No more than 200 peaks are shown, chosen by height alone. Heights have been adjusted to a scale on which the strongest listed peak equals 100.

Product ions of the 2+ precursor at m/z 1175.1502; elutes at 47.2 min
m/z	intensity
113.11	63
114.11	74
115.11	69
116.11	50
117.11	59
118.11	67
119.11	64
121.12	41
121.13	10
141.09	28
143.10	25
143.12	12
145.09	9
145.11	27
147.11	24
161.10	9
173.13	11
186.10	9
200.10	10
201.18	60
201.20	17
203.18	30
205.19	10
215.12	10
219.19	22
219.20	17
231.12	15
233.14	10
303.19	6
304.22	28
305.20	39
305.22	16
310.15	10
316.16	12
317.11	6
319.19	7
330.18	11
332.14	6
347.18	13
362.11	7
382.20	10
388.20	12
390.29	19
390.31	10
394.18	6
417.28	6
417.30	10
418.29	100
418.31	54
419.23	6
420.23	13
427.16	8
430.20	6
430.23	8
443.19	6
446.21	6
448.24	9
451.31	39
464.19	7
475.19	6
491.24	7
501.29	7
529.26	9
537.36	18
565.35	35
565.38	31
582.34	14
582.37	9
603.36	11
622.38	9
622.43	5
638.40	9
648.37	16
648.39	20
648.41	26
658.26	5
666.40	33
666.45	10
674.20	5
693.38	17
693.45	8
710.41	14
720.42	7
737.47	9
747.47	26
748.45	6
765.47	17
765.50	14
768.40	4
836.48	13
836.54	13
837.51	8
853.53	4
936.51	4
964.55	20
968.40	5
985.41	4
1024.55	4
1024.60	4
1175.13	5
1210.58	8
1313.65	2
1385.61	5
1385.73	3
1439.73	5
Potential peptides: {"(+304.21)-IFTVAQMDDNSIQMK(+304.21)": "fairly confident, 90%"}
Molecular formula: C88[13C]14H169N25[15N]2O31S2
Precursor neutral mass: 2348.286 Da
Stretches of unproven order: I1-T3, A5-N10, S11-I12, Q13-K15
Peak identities: 113.11 (reporter ion), 114.11 (reporter ion), 115.11 (reporter ion), 116.11 (reporter ion), 117.11 (reporter ion), 118.11 (reporter ion), 119.11 (reporter ion), 121.12 (reporter ion), 537.36 (a2), 648.41 (b3-H2O), 666.40 (b3), 693.38 (y3-NH3), 710.41 (y3), 747.47 (b4-H2O), 765.47 (b4), 1175.13 (parent++), 1439.73 (b10)

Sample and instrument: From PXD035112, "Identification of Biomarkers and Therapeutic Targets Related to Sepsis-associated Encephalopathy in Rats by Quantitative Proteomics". Origin (species): Rattus norvegicus. Recorded for this sample: strain: Sprague-Dawley; material: whole brain tissue; time: 24 h after surgery; mixed groups: cecal ligation and puncture sepsis and sham surgery. Peptides were produced with trypsin as the protease. Mass spectrometer used: TripleTOF 5600.